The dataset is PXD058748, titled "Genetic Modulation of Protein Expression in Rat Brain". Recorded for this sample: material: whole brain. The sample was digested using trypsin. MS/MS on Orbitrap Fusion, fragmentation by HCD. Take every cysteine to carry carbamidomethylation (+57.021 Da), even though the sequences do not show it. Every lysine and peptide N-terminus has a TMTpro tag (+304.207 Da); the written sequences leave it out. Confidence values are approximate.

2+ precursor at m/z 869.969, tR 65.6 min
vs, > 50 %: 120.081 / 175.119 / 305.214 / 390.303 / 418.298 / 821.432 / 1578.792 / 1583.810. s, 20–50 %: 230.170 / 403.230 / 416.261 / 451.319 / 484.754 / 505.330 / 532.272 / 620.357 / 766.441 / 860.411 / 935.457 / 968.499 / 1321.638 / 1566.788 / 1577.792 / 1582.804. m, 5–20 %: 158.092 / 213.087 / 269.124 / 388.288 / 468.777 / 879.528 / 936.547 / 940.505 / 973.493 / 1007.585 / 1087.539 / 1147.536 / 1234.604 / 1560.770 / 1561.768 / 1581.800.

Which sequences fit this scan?
ISFNLGAAEEVER
ID confidence: 99%

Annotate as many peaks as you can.
imm F = 120.08; y1-NH3 = 158.09; y1 = 175.12; intact tag = 305.21; a1 = 390.30; y3 = 403.23; b1 = 418.30; b2 = 505.33; y4 = 532.27; b4 = 766.44; y8 = 860.41; b5 = 879.53; b6 = 936.55; y9 = 973.49; b7 = 1007.59; y10 = 1087.54; y11 = 1234.60; y12 = 1321.64